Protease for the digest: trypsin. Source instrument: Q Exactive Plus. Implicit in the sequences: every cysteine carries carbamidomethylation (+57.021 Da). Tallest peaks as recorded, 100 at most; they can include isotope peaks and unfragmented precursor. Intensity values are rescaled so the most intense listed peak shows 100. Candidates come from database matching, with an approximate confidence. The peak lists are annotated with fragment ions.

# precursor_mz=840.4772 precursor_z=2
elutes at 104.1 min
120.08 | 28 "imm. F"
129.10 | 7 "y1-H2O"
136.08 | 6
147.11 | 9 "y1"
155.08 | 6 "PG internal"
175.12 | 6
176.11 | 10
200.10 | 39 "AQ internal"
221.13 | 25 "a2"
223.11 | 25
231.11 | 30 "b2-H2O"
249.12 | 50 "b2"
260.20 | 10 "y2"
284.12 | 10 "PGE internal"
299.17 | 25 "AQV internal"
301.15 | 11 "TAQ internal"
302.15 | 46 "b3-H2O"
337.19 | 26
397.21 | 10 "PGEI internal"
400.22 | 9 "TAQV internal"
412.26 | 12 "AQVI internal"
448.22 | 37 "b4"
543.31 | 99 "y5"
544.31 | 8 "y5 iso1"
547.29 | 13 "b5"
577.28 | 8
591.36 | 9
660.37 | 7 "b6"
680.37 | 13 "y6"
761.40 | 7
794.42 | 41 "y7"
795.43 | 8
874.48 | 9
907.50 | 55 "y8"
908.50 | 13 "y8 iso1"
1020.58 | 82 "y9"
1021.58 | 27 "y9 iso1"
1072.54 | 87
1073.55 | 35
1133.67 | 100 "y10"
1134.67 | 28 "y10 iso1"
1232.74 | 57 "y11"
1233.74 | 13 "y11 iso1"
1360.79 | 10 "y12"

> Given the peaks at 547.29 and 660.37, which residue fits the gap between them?
Gap: 113.08 | Match: leucine or isoleucine (L/I) | Residue mass: 113.08

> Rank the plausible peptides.
FTAQVIILNHPGEIK [confident]

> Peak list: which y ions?
y1, y2, y5, y6, y7, y8, y9, y10, y11 and y12.